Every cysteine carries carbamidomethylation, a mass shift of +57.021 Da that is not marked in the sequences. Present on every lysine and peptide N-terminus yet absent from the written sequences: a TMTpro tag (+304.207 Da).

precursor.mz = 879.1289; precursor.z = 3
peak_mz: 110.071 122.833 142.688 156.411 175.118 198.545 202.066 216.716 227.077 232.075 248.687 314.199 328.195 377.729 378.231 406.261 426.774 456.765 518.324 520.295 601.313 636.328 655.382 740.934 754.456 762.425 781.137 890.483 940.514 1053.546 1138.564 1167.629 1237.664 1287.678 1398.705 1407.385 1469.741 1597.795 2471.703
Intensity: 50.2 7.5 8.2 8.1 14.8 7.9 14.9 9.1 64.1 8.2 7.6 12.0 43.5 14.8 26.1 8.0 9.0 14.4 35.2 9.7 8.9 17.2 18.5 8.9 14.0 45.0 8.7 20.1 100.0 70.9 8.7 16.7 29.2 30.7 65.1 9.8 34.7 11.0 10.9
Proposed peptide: VNHVGEVCAQALYQGQALFAR
Est. probability: 99%
Monoisotopic mass: 2634.3661 Da
Intensity explained: 64%
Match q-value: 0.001
Observed mass: 2634.365 Da
Order not shown by the fragments: V1-N2, G5-E6, C8-Q10, G15-A20
Ion assignments: 940.514 = b(6) | 1053.546 = y(9) | 1398.705 = b(10) | 110.071 = imm. H | 762.425 = y(7) | 328.195 = b(3)^2 | 518.324 = b(2) | 1469.741 = b(11) | 1237.664 = y(11) | 890.483 = y(8) | 655.382 = b(3) | 377.729 = b(4)^2 | 175.118 = y(1) | 754.456 = b(4) | 520.295 = b(7)^2 | 232.075 = internal-CA

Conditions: Proteolysis: trypsin. Measured on Orbitrap Exploris 480. Peaks come from MaxQuant's processed lists, in which most multiply charged fragments are given as 1+.